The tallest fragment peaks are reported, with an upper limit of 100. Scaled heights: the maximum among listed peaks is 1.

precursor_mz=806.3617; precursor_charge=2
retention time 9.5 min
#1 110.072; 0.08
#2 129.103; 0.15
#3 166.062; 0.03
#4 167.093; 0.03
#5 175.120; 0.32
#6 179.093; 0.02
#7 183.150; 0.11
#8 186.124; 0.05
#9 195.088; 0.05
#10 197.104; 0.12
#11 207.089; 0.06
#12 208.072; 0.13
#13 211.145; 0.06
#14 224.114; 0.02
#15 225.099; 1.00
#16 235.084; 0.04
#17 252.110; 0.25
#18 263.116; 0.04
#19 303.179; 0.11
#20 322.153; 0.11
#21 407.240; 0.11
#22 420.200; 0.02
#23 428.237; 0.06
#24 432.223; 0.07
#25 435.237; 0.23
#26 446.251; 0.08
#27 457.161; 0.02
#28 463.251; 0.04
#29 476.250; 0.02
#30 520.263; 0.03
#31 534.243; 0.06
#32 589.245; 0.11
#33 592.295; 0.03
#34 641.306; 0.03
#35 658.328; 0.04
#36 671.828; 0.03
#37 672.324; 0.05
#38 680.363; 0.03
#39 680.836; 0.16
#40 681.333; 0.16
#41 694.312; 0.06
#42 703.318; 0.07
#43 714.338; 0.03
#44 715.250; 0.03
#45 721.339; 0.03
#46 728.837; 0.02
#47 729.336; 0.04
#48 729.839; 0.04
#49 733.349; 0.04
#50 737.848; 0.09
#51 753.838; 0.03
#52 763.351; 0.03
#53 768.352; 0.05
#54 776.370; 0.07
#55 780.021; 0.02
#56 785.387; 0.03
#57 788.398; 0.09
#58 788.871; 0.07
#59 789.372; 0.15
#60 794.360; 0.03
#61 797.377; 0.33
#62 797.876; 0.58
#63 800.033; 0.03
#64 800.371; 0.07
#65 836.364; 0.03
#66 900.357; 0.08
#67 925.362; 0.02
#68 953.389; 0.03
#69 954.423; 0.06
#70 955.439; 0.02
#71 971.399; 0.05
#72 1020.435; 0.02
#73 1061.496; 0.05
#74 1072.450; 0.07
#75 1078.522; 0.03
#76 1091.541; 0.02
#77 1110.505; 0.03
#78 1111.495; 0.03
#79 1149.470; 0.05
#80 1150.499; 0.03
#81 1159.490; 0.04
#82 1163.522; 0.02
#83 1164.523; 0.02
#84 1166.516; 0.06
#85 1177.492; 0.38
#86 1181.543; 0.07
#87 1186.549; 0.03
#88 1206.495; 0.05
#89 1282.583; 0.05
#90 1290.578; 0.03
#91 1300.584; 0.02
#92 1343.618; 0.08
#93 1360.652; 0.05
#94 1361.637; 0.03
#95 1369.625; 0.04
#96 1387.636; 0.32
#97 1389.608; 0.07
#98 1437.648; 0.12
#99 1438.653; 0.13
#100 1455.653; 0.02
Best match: SHPIPEDDEEGKATS (confidence 0.99)
Error: +1.8 ppm | Share of listed intensity explained: 37% | Backbone bonds with an ion: 10 of 14 | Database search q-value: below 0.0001 | Order taken from the database: S1-H2, P5-D7, K12-A13
Interpreted peaks:
110.07: immonium H
197.10: a2
207.09: b2-H2O
225.10: b2
322.15: b3
407.24: a4
435.24: b4
457.16: internal PEDD
463.25: y5
589.25: y11²⁺
592.30: y6
694.31: y13²⁺
703.32: b13²⁺
721.34: y7
753.84: b14²⁺
776.37: b7
836.36: y8
1020.44: b9
1149.47: b10
1159.49: y11-H2O
1177.49: y11
1206.50: b11
1290.58: y12
1369.63: y13-H2O
1387.64: y13
Probably mixed in: HNPANPHWPDRDR/2 at m/z 806.38, with y1 175.12, b2 252.11, b4 420.20, y3 446.25, b5 534.24, y5 658.33, b7 768.35, y8 1078.52, b10 1166.52, y11 1360.65, b12 1437.65

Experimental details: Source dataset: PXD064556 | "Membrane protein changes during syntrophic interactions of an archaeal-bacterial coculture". The study's record names Nitratidesulfovibrio vulgaris str. Hildenborough and Methanococcus maripaludis S2. The sample: material: whole cells; medium: CCMA medium, anaerobic, 37 °C; time: stationary phase. Protease used: trypsin. The instrument was Orbitrap Exploris 480, and the fragmentation method was HCD.